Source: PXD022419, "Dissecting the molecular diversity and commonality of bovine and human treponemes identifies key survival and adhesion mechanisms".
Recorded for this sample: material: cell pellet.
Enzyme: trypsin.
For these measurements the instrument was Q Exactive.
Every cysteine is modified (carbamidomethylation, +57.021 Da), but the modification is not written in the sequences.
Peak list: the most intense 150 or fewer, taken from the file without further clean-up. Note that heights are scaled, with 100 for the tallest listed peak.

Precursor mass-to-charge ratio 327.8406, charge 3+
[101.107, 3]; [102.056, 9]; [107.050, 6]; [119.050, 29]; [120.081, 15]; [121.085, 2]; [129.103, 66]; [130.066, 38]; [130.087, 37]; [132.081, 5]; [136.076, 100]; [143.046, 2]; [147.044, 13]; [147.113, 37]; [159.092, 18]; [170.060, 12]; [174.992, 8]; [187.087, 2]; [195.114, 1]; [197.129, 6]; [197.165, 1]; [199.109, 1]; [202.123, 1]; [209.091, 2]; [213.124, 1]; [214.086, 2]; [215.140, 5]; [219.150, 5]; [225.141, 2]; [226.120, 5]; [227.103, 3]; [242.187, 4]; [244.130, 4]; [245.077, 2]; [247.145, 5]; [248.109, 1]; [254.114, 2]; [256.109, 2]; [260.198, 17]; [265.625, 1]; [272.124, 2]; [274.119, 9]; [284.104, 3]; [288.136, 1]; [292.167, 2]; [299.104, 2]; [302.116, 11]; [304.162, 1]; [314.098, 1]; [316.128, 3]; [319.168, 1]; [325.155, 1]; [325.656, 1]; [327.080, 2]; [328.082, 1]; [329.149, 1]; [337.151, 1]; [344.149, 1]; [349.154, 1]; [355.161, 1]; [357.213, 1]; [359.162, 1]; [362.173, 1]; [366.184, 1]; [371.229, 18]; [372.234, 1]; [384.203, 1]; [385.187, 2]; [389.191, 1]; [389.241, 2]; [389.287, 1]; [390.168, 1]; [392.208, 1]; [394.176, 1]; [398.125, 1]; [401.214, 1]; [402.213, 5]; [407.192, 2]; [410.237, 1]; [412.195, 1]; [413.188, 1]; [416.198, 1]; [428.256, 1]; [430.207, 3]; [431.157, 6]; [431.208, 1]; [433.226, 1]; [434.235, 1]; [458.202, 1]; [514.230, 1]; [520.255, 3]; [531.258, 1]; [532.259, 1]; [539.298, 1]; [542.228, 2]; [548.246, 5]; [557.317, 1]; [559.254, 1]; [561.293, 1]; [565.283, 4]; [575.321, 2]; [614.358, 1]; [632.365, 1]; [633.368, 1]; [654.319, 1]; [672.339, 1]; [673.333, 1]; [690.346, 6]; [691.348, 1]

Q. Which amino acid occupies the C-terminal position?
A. Residue: lysine (K).

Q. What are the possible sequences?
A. YKDWELK, 99%

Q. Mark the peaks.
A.
* 147.113 = y1
* 260.198 = y2
* 389.241 = y3
* 575.321 = y4
* 690.346 = y5
* 292.167 = b2
* 407.192 = b3
* 129.103 = y1-H2O
* 130.087 = y1-NH3
* 242.187 = y2-H2O
* 371.229 = y3-H2O
* 672.339 = y5-H2O
* 401.214 = y6-NH3^2+
* 390.168 = b3-NH3
* 288.136 = b4-H2O^2+
* 244.130 = KD internal
* 274.119 = DW-CO internal
* 302.116 = DW internal
* 316.128 = WE internal
* 430.207 = KDW internal
* 431.157 = DWE internal
* 559.254 = KDWE internal
* 101.107 = imm. K
* 102.056 = imm. E
* 136.076 = imm. Y
* 159.092 = imm. W
* 372.234 = y3-H2O isotope
* 431.208 = KDW internal isotope
* 691.348 = y5 isotope

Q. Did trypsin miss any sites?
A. Yes, 1: after K2.

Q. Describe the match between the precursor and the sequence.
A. The m/z should be 327.8395 in theory, so the error is +3.3 ppm.

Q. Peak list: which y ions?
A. y1, y2, y3, y4 and y5.

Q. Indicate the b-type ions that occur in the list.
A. b2 and b3.